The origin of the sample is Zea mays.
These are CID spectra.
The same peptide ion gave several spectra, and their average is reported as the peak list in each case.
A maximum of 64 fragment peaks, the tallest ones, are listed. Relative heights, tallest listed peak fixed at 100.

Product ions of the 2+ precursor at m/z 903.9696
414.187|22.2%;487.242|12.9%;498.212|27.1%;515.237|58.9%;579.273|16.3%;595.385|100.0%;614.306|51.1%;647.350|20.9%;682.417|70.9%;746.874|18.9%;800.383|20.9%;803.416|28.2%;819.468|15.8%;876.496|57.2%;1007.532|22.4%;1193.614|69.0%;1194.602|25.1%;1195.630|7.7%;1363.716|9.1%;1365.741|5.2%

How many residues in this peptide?
It contains 16 residues.

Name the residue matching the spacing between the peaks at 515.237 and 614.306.
Here the gap is 99.069, a match for valine (V) with its residue mass of 99.068.

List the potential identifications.
SNIEAVWMGHSPPLLR [99%]

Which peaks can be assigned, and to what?
a5 = 487.242; b5-NH3 = 498.212; b5 = 515.237; y5 = 595.385; b6 = 614.306; y6 = 682.417; y13 2+ = 746.874; b7 = 800.383; y14 2+ = 803.416; y7 = 819.468; y8 = 876.496; y9 = 1007.532; y10 = 1193.614; y10 iso1 = 1194.602; y12 = 1363.716

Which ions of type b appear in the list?
b5, b6 and b7.

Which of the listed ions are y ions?
y5, y6, y7, y8, y9, y10, y12, y13 and y14.